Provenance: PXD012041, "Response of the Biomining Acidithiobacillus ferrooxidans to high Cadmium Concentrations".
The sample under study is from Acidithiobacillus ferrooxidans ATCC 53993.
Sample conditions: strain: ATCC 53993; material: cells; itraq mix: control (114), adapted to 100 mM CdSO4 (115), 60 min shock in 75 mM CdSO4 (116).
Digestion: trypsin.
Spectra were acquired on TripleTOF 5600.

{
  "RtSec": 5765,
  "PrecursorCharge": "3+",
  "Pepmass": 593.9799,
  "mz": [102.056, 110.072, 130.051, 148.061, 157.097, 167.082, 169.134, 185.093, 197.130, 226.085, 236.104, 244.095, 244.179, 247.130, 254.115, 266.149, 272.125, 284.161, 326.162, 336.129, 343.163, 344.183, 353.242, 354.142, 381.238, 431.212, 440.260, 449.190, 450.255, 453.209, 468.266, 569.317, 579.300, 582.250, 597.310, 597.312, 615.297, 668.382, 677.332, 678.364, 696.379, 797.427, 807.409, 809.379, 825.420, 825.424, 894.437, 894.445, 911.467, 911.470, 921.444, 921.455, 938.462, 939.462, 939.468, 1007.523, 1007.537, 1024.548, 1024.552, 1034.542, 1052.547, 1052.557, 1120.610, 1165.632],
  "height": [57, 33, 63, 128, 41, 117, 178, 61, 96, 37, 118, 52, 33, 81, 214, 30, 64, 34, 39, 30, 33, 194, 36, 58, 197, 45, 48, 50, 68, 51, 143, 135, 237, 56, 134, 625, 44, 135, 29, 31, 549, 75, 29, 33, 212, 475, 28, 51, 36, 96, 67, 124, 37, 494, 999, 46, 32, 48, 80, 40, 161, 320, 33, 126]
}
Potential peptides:
* [+144.1021]-VHSEVENILPSSPVE - very strong, 99%
Theoretical neutral mass: 1778.9172 Da
Precursor mass error: +0.4 ppm
Matched intensity: 76%
Cleavages seen: 13 of 14
Neutral mass: 1778.918 Da
Stretches of unproven order: P10-S11
Explained peaks: [(148.061, "y1"), (247.130, "y2"), (344.183, "y3"), (431.212, "y4"), (615.297, "y6"), (244.179, "b1"), (381.238, "b2"), (468.266, "b3"), (597.312, "b4"), (696.379, "b5"), (825.424, "b6"), (939.468, "b7"), (1052.547, "b8"), (1165.632, "b9"), (130.051, "y1-H2O"), (450.255, "b3-H2O"), (579.300, "b4-H2O"), (678.364, "b5-H2O"), (807.409, "b6-H2O"), (921.455, "b7-H2O"), (1034.542, "b8-H2O"), (353.242, "a2"), (569.317, "a4"), (668.382, "a5"), (797.427, "a6"), (911.470, "a7"), (1024.552, "a8"), (157.097, "int. PS-CO"), (167.082, "int. PS-H2O"), (169.134, "int. PV-CO"), (185.093, "int. PS"), (197.130, "int. PV"), (226.085, "int. EN-H2O"), (244.095, "int. EN"), (254.115, "int. PSS-H2O"), (266.149, "int. SPV-H2O"), (272.125, "int. PSS"), (284.161, "int. SPV"), (336.129, "int. HSE-H2O"), (343.163, "int. VEN"), (354.142, "int. HSE"), (453.209, "int. HSEV"), (102.056, "immonium E"), (110.072, "immonium H")]